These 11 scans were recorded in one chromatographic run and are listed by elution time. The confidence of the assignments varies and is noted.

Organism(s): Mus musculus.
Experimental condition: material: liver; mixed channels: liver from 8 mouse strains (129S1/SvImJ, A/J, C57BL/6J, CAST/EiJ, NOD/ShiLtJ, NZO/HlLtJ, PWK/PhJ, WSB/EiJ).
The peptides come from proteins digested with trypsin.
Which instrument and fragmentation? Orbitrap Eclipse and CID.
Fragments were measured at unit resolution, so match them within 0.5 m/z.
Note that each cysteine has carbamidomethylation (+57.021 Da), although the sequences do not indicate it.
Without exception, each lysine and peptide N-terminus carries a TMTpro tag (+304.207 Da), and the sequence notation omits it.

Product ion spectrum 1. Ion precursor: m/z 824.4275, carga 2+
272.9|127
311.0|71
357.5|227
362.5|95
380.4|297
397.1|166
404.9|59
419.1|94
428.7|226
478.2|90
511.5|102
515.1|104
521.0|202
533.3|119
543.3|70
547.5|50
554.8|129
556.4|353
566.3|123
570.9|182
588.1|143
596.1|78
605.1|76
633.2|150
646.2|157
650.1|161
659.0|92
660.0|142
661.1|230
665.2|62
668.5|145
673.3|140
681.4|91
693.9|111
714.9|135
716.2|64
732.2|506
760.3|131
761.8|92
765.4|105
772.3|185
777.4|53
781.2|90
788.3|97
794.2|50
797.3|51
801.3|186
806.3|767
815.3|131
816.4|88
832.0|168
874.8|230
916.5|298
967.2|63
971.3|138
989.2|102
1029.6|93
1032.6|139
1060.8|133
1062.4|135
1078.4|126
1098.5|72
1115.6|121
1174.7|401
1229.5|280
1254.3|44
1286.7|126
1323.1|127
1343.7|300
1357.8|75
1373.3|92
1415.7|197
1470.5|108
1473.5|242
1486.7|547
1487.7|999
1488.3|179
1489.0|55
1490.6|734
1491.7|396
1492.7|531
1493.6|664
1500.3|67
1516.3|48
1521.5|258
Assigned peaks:
- 588.1: y6
- 716.2: y7
- 916.5: y9
- 1115.6: y11
- 1229.5: y12
- 1286.7: y13
- 419.1: b2
- 533.3: b3
- 661.1: b4
- 732.2: b5
- 1174.7: b9
- 1473.5: b13
- 1098.5: y11-NH3
- 515.1: b3-H2O
- 801.3: b6-H2O
- 633.2: a4
- 815.3: precursor-H2O²⁺
Interpretation: GGNQASLQNGNAGR
Confidence: near certain
Competing matches: none
Error: -0.3 ppm
Protein match: Extracellular superoxide dismutase [Cu-Zn] (Sod3, O09164)
Organism: Mus musculus

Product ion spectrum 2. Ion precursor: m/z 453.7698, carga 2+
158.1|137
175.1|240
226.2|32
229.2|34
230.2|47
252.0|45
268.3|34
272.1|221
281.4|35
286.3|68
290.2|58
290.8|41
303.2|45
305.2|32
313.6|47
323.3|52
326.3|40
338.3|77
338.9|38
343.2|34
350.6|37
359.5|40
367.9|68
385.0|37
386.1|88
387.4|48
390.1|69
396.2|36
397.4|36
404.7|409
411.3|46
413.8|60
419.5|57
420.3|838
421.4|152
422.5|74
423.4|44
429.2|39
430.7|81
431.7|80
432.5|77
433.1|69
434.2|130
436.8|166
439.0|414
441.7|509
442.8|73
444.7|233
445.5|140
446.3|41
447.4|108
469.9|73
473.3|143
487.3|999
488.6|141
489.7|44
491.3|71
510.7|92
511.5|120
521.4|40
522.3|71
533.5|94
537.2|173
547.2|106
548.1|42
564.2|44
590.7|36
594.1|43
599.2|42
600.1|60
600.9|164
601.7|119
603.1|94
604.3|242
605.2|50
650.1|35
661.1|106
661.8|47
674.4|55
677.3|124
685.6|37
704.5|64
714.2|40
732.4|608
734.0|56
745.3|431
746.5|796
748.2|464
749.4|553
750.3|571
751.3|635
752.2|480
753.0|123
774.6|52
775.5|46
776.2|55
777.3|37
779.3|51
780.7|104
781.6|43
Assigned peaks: no assignments
Interpretation: none found

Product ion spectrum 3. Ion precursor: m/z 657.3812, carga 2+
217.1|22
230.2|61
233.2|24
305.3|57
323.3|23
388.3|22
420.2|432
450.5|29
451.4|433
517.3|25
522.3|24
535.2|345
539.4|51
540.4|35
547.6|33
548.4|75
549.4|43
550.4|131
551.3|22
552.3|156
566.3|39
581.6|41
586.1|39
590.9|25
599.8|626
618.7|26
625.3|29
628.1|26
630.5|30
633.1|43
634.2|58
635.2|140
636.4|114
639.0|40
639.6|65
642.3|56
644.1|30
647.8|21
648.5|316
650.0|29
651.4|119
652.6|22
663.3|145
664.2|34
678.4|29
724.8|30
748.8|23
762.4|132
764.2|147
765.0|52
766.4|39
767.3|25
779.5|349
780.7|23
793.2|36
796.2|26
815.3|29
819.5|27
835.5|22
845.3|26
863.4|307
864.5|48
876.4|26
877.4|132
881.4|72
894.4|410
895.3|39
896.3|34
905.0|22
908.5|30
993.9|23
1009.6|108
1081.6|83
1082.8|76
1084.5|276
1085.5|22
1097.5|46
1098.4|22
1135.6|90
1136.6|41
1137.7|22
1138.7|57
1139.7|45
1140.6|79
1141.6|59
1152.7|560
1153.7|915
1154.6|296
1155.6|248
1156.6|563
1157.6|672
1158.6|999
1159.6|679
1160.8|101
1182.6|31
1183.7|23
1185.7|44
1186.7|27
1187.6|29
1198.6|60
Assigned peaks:
- 451.4: y1
- 548.4: y2
- 635.2: y3
- 764.2: y4
- 908.5: y6
- 550.4: b3
- 766.4: b5
- 863.4: b6
- 522.3: a3
- 651.4: a4
- 648.5: precursor-H2O²⁺
- 551.3: b3 isotope
- 765.0: y4 isotope
- 767.3: b5 isotope
- 864.5: b6 isotope
Interpretation: TGSESPK
Confidence: toss-up
Competing matches: none

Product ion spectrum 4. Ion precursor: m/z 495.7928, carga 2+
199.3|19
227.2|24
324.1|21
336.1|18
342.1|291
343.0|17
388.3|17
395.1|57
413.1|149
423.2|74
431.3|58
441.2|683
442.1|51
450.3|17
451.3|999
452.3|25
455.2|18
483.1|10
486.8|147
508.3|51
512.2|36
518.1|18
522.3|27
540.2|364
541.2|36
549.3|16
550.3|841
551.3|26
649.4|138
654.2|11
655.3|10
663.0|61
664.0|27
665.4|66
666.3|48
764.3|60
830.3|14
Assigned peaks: no assignments
Interpretation: no reliable match

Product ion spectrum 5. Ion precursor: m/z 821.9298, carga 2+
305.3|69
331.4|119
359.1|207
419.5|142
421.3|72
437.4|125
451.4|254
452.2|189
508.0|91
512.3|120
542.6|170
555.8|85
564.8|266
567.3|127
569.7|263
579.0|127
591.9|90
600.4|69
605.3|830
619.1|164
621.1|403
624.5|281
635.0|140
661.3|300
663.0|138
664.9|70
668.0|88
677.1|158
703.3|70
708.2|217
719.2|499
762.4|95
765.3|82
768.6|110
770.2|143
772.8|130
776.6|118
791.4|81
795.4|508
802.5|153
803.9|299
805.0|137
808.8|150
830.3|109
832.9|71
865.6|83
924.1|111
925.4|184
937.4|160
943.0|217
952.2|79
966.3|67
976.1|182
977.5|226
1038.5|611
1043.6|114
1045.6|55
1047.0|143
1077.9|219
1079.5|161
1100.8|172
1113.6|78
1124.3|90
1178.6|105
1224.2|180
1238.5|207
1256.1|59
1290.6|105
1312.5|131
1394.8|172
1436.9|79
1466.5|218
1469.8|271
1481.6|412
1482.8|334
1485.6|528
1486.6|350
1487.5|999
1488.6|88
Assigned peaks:
- 451.4: y1
- 605.3: y3
- 719.2: y4
- 1079.5: y7
- 1178.6: y8
- 795.4: b4
- 1038.5: b6
- 437.4: a1
Interpretation: CVACENPGK
Confidence: near certain
Competing matches: none
Error: -0.8 ppm
Protein match: E3 SUMO-protein ligase RanBP2 (Ranbp2, Q9ERU9)
Organism: Mus musculus

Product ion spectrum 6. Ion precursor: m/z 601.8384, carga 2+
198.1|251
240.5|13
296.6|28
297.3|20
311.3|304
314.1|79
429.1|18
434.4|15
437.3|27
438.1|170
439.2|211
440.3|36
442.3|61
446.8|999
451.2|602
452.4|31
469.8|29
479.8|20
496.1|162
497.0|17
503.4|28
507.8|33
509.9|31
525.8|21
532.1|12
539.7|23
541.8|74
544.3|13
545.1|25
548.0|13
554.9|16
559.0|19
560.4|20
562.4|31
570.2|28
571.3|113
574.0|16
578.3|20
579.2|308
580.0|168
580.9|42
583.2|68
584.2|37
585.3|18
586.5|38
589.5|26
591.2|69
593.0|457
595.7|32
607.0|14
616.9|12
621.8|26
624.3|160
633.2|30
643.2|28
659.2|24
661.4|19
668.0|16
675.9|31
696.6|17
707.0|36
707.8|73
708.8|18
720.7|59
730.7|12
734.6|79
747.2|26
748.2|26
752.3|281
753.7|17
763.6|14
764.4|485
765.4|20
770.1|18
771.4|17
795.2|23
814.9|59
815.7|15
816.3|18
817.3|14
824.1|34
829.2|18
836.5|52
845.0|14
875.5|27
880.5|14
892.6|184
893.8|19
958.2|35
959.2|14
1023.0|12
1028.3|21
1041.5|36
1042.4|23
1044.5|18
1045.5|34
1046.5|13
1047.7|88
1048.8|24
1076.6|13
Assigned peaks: no assignments
Interpretation: unassigned

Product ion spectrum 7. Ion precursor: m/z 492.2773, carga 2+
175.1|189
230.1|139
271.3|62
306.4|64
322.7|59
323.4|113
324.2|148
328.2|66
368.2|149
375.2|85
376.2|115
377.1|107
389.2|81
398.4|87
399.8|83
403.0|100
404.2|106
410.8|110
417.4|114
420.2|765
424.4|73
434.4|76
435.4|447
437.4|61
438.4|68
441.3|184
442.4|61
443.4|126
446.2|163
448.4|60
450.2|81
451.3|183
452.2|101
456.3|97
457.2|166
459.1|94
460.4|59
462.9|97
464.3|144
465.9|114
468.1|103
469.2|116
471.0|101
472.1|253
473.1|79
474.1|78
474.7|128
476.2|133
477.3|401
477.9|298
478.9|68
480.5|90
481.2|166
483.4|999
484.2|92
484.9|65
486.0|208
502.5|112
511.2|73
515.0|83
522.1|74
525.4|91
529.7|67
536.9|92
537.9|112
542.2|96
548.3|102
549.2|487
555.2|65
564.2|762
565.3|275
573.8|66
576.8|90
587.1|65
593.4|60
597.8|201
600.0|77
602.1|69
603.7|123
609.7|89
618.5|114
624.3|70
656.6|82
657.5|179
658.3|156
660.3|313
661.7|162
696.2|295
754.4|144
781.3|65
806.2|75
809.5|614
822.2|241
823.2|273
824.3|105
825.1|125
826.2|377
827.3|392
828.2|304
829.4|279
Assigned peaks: no assignments
Interpretation: not identified

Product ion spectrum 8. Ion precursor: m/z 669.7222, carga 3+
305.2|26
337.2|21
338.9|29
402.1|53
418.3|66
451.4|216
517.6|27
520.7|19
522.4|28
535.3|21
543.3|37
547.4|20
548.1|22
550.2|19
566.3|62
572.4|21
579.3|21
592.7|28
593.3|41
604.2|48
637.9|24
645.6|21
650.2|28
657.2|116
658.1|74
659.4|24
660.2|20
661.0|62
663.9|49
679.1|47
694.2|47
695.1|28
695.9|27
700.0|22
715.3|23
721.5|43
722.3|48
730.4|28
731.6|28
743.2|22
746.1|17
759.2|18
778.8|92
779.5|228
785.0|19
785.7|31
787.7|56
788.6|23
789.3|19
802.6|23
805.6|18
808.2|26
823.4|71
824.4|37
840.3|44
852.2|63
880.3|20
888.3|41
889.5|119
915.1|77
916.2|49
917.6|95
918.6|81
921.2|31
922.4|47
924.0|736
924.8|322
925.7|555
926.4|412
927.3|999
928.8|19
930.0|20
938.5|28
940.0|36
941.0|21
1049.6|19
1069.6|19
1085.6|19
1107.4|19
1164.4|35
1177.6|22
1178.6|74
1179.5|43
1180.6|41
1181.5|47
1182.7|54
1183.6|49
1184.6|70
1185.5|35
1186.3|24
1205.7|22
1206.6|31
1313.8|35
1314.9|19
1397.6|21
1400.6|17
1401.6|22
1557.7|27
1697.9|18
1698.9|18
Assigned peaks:
- 451.4: y1
- 566.3: y2
- 823.4: y4
- 1205.7: y7
- 418.3: b1
- 802.6: b4
- 1085.6: b6
- 543.3: b6²⁺
- 1313.8: b8
- 657.2: b8²⁺
- 721.5: b9²⁺
- 778.8: b10²⁺
- 824.4: y4 isotope
- 1314.9: b8 isotope
Interpretation: IVREPWVEQDK
Confidence: very likely
Competing matches: none
Error: +0.1 ppm
Protein match: 4-hydroxyphenylpyruvate dioxygenase (Hpd, P49429)
Organism: Mus musculus

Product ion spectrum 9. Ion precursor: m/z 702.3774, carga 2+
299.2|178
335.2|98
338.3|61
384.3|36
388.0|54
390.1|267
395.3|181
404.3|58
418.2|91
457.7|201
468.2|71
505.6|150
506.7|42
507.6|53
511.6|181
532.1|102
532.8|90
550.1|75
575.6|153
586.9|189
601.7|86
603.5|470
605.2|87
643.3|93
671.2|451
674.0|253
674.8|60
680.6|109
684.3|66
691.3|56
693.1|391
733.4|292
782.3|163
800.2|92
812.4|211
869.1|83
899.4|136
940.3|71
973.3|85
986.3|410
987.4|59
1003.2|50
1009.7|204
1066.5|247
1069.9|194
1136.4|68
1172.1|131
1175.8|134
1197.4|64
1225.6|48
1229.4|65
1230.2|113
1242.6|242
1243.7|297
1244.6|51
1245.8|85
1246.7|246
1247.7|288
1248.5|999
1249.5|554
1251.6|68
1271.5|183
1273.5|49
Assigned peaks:
- 338.3: y2
- 395.3: y3
- 671.2: y5
- 800.2: y6
- 899.4: y7
- 986.3: y8
- 418.2: b1
- 733.4: b4
- 1066.5: b7
- 782.3: y6-H2O
- 390.1: a1
- 693.1: precursor-H2O²⁺
- 987.4: y8 isotope
Interpretation: ISVEFEGYR
Confidence: near certain
Competing matches: none
Error: -1.0 ppm
Protein match: tRNA (guanine(27)-N(2))-dimethyltransferase (Trmt1l, A2RSY6)
Organism: Mus musculus

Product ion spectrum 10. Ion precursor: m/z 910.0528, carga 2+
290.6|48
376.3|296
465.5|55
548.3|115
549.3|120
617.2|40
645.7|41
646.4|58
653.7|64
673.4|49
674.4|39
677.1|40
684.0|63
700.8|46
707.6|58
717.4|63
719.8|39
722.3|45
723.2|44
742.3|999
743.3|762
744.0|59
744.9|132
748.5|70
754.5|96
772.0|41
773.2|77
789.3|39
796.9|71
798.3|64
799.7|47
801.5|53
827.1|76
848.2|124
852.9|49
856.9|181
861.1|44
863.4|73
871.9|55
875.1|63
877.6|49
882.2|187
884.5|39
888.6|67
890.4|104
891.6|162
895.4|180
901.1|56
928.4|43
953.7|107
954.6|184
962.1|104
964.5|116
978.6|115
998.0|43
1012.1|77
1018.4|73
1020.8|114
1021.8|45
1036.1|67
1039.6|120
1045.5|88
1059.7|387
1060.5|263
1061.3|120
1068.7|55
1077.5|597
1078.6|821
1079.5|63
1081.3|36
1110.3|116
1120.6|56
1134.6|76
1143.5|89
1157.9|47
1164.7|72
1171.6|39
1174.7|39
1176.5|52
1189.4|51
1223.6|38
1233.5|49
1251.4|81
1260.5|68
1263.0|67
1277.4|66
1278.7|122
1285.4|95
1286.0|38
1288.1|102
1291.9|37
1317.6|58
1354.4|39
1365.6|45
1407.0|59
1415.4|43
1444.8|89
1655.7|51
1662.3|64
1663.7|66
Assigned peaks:
- 548.3: y2
- 742.3: y4
- 376.3: b1
- 863.4: b5
- 964.5: b6
- 1077.5: b7
- 1174.7: b8
- 1059.7: b7-H2O
Interpretation: APQVYTIPPPK
Confidence: likely
Competing matches: none

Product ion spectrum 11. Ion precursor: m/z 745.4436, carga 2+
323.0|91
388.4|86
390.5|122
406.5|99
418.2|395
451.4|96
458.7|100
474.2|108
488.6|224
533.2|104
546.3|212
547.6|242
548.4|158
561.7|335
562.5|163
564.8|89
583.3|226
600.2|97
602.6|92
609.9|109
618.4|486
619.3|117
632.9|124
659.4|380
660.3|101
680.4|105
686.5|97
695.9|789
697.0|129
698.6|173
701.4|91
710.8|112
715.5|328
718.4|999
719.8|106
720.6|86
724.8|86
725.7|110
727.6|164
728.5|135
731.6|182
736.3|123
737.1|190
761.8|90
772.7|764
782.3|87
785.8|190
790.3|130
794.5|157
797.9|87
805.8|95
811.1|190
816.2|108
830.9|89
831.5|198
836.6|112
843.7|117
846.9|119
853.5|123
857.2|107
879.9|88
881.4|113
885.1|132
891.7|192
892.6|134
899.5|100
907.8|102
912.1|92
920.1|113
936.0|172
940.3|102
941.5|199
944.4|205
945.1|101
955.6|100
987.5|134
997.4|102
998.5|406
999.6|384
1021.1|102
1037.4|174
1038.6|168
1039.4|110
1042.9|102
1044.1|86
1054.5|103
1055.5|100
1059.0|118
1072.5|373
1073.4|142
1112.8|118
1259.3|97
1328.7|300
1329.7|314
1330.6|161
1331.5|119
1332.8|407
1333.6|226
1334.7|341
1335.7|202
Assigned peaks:
- 718.4: y7
- 831.5: y8
- 944.4: y9
- 1072.5: y10
- 418.2: b1
- 546.3: b2
- 659.4: b3
- 772.7: b4
- 660.3: b3 isotope
- 1073.4: y10 isotope
Interpretation: LQLIPGANGFR
Confidence: likely
Competing matches: none